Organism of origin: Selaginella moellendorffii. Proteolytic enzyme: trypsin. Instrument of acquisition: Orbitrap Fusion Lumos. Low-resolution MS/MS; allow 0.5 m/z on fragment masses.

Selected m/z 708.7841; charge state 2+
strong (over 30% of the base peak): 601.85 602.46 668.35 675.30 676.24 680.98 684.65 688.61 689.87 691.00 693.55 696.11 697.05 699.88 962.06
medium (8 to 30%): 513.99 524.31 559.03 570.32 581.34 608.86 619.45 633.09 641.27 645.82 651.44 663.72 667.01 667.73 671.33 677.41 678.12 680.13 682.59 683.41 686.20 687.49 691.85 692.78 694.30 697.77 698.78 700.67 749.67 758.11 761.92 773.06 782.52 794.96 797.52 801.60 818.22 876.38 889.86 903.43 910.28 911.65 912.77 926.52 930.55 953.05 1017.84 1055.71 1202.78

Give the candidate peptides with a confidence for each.
TLM(+15.99)EEESGSDM(+15.99)R
Posterior probability: 99%

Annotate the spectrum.
m/z 524.31: y4
m/z 581.34: y5
m/z 601.85: y10^2+
m/z 668.35: y6
m/z 699.88: p-18^2+
m/z 749.67: b6
m/z 797.52: y7
m/z 926.52: y8
m/z 1055.71: y9
m/z 1202.78: y10